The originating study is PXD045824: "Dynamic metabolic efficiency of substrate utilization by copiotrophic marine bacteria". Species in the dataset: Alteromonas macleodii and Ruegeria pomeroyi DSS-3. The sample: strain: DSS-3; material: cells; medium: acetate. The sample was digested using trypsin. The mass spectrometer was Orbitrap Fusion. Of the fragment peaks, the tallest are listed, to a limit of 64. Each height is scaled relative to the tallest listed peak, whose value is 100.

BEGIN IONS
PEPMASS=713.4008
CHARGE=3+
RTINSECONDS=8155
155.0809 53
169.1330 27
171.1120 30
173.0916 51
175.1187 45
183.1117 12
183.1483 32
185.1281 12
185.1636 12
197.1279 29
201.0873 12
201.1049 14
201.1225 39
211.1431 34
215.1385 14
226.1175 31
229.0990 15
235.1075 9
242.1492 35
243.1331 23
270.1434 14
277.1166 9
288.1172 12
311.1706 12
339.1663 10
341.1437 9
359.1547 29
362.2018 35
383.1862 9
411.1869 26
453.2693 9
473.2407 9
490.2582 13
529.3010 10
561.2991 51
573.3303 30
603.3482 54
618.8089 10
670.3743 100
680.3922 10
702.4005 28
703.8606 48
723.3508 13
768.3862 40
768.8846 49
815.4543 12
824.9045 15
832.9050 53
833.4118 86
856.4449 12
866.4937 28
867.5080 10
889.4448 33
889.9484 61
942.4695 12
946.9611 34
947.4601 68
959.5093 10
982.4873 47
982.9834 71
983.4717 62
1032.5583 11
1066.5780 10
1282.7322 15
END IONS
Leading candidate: LSSLQPMVPLLEQVIQSQK
Confidence: firm
Elemental formula: C95H164N24O29S; Theoretical neutral mass: 2137.1817 Da; Matched intensity: 18%; Species: Ruegeria pomeroyi; Observed mass: 2137.181 Da; Residues whose order the peaks leave open: L1-S2, S3-Q5, P6-V8, P9-L10, E12-Q13, S17-K19
Peak assignments: 173.0916 is y3-NH3++ | 183.1117 is b2-H2O | 201.1225 is b2 | 270.1434 is b3-H2O | 362.2018 is y3 | 473.2407 is y4-NH3 | 490.2582 is y4 | 529.3010 is b5 | 603.3482 is y5 | 702.4005 is y6 | 856.4449 is b8 | 942.4695 is y8-NH3 | 959.5093 is y8 | 1066.5780 is b10 | 1282.7322 is y11